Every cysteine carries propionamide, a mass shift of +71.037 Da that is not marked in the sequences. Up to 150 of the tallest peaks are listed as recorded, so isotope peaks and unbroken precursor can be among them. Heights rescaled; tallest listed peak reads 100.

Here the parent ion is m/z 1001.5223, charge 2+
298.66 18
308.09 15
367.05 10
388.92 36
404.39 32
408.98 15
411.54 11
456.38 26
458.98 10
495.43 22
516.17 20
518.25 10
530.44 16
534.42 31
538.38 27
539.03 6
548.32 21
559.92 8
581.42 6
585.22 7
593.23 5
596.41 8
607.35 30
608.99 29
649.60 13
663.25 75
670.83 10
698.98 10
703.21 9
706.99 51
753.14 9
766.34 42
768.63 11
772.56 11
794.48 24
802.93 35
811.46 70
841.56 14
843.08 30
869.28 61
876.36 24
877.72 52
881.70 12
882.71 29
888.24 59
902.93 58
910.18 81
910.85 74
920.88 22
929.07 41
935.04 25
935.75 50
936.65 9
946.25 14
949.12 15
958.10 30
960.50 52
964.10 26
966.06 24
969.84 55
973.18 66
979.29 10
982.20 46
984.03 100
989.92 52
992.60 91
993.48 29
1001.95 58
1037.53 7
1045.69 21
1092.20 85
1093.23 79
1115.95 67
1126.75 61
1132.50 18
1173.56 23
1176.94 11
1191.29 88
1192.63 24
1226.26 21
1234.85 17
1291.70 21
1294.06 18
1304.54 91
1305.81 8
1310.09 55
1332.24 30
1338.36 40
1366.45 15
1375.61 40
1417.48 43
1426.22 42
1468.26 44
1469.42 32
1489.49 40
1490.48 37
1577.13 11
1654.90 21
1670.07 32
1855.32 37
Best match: LGDKVNAIVTDLNDGSGSVK
ID confidence: firm
Chemical formula: C84H144N24O32 | Error: -3.9 ppm | Share of listed intensity explained: 22% | Bond coverage: 7 of 19 | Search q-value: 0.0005 | Source protein: 4-hydroxy-3-methylbut-2-enyl diphosphate reductase (ispH, A0A2A5TA71) | Observed mass: 2001.030 Da
Matched peaks: p-H2O++ = 992.60 | y13 = 1304.54 | y12 = 1191.29 | y11 = 1092.20 | b9 = 910.18 | b8 = 811.46 | y14 = 1375.61 | y15 = 1489.49 | y15 iso1 = 1490.48 | y6 = 534.42 | y9 = 876.36 | y12-H2O = 1173.56 | y6-H2O = 516.17 | y12++ = 596.41

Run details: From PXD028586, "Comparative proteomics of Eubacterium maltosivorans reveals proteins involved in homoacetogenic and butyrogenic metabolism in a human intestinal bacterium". The sample derives from Eubacterium maltosivorans. Proteolytic enzyme: trypsin. Acquired on LTQ Orbitrap with CID. MS2 resolution: low (0.5 m/z tolerance).